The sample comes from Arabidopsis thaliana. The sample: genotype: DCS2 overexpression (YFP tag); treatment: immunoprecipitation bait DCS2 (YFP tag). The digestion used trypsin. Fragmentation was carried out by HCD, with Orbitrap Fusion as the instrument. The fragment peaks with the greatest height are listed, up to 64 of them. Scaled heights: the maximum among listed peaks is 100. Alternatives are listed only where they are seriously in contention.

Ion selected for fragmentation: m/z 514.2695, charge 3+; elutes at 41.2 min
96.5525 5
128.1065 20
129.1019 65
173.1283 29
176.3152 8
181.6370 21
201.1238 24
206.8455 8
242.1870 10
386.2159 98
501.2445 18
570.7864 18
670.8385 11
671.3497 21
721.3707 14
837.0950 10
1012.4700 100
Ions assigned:
386.2159 → y3 +PNR
501.2445 → y4 +D
671.3497 → y6 +GL
1012.4700 → y9 +PED
570.7864 → y10^2+ +K
670.8385 → y12^2+ +SL
721.3707 → y13^2+ +T
201.1238 → b2 +VT
173.1283 → a2
242.1870 → int. LK
Match: VTSLKPEDGLDPNR (99%)
Elemental formula: C65H109N19O24
Theoretical neutral mass: 1539.7893 Da
Mass error: -1.7 ppm
Bonds covered: 7 of 13
Measured neutral mass: 1539.787 Da
Specificity: one end was not made by the enzyme
Residues the ladder does not order: S3-L4, P6-D8, G9-L10, P12-R14